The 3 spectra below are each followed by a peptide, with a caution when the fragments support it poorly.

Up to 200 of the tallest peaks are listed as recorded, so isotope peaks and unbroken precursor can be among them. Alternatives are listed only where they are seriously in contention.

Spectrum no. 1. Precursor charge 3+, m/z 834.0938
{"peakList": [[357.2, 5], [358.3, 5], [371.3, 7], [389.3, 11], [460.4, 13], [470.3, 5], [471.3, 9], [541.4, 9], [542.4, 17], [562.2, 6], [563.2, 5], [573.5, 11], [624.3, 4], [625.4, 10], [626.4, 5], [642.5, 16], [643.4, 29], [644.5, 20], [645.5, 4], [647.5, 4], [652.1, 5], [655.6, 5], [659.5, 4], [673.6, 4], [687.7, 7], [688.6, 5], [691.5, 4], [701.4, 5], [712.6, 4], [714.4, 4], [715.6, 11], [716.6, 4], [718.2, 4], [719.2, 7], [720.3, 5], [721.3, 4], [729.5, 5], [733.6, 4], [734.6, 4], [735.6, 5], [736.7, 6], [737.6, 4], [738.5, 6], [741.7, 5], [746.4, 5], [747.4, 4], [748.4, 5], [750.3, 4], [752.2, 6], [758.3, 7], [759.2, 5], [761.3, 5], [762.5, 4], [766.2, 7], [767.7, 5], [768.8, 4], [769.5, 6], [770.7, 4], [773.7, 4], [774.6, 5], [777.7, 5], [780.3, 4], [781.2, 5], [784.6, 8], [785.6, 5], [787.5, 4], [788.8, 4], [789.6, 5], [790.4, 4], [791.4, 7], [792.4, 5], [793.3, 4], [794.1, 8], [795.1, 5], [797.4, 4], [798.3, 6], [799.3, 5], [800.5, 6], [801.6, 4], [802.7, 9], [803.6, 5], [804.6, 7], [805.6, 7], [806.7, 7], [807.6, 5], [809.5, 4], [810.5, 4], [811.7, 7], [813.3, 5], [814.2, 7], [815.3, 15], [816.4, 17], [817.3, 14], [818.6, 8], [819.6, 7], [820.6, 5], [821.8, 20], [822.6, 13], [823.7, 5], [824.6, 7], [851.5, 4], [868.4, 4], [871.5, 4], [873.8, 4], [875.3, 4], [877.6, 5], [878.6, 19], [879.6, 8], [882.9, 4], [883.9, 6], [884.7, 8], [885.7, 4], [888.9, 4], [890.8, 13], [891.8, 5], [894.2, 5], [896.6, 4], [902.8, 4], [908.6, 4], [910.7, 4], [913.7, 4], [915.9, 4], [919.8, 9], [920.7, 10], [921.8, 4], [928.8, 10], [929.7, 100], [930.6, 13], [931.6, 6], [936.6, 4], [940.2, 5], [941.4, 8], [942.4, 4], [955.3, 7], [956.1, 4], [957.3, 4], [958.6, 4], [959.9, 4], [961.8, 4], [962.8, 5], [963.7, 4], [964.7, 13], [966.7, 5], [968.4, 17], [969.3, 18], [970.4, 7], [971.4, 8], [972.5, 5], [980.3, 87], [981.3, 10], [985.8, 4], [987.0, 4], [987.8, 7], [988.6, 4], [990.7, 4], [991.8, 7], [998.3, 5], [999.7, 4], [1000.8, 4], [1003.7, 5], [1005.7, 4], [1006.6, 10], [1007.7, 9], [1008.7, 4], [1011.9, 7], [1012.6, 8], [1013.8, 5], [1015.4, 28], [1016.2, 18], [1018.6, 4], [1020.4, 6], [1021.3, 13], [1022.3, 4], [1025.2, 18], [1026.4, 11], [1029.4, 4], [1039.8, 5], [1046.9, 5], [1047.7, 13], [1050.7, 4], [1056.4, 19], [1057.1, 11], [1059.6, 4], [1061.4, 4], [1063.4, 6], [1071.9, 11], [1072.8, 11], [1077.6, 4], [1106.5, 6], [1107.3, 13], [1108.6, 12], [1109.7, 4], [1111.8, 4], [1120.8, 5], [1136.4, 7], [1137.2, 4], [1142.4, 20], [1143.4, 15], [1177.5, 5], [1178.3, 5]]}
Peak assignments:
389.3: y3
460.4: y4
573.5: y5
644.5: y6
715.6: y7
878.6: y8
1108.6: y10
929.7: y18^2+
980.3: y19^2+
471.3: b4
542.4: b5
643.4: b6
964.7: b19^2+
1021.3: b20^2+
625.4: b6-18
645.5: y6 13C
716.6: y7 13C
879.6: y8 13C
1109.7: y10 13C
Interpretation: DIQ[Deamidated]LATPPQVGEAATEYAALAELK
P(correct): 75%
Close rivals: DIQLATPPQ[Deamidated]VGEAATEYAALAELK (10%); another sequence or form (15%)
Observed mass: 2499.260 Da

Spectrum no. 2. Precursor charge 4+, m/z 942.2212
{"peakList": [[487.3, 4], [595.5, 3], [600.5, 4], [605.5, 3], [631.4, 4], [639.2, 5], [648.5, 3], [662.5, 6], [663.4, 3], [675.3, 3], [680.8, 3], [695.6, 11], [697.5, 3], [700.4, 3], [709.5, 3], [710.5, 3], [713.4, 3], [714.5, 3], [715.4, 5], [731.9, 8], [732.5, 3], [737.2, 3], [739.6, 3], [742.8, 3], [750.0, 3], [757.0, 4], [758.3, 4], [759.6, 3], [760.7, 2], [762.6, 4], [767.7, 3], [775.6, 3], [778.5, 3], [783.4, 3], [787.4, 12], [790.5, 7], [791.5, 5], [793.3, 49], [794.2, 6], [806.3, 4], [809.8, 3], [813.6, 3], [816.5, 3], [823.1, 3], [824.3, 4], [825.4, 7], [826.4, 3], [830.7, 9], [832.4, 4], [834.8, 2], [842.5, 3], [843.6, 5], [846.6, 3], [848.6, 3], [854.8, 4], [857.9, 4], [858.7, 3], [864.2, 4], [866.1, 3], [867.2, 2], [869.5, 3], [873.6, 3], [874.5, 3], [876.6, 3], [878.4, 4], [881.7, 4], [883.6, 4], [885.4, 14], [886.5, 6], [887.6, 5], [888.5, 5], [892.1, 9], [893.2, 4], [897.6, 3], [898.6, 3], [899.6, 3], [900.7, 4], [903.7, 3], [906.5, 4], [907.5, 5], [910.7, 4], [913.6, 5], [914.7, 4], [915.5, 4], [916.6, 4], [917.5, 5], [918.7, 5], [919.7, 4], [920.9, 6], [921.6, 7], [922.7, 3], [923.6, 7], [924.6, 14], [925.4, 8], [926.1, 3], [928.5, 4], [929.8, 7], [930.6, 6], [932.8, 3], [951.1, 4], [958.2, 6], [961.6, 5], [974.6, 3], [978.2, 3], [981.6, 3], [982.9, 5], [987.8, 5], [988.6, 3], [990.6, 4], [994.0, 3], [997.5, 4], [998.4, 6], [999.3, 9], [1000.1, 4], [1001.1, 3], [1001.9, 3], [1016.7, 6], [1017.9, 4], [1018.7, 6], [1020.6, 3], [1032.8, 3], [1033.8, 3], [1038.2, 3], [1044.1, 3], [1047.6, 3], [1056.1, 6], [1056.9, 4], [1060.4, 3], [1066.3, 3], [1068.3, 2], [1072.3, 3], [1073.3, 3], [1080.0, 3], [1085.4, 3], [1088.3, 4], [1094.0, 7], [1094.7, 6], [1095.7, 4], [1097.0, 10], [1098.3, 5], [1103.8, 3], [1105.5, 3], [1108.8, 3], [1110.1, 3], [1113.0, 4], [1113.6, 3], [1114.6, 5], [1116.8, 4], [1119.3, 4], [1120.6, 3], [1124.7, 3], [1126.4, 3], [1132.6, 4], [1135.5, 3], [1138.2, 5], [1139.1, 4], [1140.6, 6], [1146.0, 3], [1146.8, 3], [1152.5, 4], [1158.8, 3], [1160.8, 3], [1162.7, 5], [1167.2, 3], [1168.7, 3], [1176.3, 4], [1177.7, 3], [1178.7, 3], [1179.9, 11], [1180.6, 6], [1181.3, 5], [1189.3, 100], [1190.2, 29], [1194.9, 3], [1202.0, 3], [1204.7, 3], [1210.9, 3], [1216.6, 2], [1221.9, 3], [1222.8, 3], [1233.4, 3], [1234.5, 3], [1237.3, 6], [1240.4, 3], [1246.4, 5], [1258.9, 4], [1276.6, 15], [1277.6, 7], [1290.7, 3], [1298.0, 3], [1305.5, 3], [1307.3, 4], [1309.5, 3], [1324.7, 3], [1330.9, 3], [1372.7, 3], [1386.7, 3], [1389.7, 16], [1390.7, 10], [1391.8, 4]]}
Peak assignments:
892.1: y17^2+
999.3: y19^2+
1097.0: y21^2+
731.9: y21^3+
1189.3: y23^2+
793.3: y23^3+
885.4: b9
1276.6: b12
695.6: b13^2+
787.4: b15^2+ or y23-18^3+
1389.7: b13 or b27^2+
886.5: b9 13C
1277.6: b12 13C
Interpretation: GVQAMLDAVIDYLPSPVDVPAIN[Deamidated]GILDDGKDTPAER
P(correct): 40%
Close rivals: another sequence or form (60%)
Observed mass: 3764.856 Da

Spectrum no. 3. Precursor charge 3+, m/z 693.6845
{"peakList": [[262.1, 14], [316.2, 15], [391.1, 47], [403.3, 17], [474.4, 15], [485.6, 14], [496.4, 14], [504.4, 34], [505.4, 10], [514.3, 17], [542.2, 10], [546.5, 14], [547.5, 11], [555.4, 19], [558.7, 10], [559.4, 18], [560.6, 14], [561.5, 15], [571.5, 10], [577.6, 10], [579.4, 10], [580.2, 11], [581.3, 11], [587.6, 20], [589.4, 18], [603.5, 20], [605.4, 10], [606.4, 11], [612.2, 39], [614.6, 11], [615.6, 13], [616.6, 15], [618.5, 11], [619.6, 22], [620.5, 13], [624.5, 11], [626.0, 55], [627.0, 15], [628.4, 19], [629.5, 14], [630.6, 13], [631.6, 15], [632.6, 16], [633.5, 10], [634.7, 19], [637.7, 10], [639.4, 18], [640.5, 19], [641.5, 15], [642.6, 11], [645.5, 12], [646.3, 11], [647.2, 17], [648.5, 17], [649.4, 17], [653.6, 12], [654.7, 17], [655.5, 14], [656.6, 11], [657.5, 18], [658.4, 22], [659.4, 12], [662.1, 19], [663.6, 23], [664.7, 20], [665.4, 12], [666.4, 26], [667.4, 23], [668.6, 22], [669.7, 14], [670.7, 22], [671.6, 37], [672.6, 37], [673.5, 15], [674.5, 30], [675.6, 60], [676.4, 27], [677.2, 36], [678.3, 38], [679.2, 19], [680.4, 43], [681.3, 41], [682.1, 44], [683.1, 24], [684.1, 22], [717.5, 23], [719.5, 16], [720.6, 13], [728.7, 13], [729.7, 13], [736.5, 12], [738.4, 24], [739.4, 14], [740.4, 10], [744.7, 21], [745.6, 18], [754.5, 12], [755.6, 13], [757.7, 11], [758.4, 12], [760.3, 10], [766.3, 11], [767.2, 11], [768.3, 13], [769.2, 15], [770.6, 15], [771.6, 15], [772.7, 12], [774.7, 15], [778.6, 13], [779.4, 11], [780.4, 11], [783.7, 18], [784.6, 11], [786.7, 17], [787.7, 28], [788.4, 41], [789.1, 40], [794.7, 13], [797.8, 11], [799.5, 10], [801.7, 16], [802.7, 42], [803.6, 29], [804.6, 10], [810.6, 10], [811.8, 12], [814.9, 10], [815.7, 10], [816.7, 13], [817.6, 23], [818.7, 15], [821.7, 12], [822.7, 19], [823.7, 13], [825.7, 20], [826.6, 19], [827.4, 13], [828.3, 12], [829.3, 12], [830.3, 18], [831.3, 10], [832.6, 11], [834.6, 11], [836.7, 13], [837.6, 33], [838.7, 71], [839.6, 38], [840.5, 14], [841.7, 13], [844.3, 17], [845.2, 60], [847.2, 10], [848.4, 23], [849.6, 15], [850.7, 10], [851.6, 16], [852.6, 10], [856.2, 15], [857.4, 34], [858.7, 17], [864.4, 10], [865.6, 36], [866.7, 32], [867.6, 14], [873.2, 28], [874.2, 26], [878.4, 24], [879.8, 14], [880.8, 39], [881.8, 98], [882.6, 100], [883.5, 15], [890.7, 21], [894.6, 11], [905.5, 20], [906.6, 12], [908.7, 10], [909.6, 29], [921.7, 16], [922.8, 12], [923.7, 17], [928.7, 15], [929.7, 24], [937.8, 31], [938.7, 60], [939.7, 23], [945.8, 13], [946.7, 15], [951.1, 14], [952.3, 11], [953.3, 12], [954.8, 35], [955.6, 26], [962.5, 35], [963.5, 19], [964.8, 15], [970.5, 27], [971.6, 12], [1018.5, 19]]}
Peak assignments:
262.1: y2
391.1: y3
504.4: y4
717.5: y6
848.4: y7
905.5: y8
962.5: y9
612.2: y11^2+
954.8: y17^2+
514.3: b5
758.4: b7
857.4: b8
970.5: b9
682.1: b13^2+
788.4: b15^2+
845.2: b16^2+
505.4: y4 13C
849.6: y7 13C
906.6: y8 13C
963.5: y9 13C
971.6: b9 13C
Interpretation: VAN[Deamidated]DLPFVLFGGMNVLESR
P(correct): 80%
Close rivals: another sequence or form (20%)
Observed mass: 2078.032 Da

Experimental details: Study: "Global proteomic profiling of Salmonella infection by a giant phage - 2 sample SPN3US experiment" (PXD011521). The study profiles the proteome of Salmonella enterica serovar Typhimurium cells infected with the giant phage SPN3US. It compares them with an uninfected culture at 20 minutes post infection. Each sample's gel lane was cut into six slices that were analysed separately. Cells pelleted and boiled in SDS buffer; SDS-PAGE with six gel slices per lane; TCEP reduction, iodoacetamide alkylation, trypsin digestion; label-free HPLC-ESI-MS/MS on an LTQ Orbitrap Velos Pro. Digestion: trypsin. Run on LTQ Orbitrap Velos. Low-resolution MS/MS; allow 0.5 m/z on fragment masses.